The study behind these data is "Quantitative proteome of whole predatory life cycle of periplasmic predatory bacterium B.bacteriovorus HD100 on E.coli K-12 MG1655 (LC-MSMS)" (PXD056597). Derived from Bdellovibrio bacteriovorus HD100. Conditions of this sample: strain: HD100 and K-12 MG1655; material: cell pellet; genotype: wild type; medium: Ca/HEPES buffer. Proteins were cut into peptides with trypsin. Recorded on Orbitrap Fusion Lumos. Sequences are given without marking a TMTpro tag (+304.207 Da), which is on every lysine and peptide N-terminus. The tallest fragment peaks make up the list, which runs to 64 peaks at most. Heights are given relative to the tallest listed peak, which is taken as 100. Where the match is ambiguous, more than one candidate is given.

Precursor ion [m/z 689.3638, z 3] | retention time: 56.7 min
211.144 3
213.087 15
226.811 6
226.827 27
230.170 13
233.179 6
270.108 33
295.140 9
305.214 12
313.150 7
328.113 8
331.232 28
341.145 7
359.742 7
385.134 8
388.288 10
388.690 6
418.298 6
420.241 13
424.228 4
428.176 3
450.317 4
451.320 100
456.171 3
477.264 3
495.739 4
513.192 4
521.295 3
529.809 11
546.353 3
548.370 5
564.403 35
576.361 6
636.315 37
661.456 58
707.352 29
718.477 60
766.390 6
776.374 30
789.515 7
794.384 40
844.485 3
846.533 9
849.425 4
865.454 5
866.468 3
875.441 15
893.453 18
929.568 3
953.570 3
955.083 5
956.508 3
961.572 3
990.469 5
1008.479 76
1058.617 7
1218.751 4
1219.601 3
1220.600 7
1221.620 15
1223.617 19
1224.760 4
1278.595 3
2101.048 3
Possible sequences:
#1 DTDASVDPDGAGPLK, high
PTMs: only the fixed ones | Precursor mass error: -6.2 ppm | Explained intensity: 76% | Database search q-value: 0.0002 | Source protein: Uncharacterized protein (Bd3026, Q6MIW9) | Organism: Bdellovibrio bacteriovorus | Neutral mass: 2065.070 Da | Residues whose order the peaks leave open: T2-D3, P8-D9
Peak annotations: 211.144 is int PL, 213.087 is int DP, 270.108 is int PDG, 305.214 is cleaved tag, 328.113 is int DPD, 331.232 is y3^2+, 341.145 is int PDGA, 359.742 is y4^2+, 385.134 is int DPDG, 420.241 is b1, 451.320 is y1, 529.809 is y8^2+, 564.403 is y2, 636.315 is b3, 661.456 is y3, 707.352 is b4, 718.477 is y4, 766.390 is a5, 776.374 is b5-H2O, 789.515 is y5, 794.384 is b5, 846.533 is y6, 865.454 is a6, 875.441 is b6-H2O, 893.453 is b6, 990.469 is b7-H2O, 1008.479 is b7, 1058.617 is y8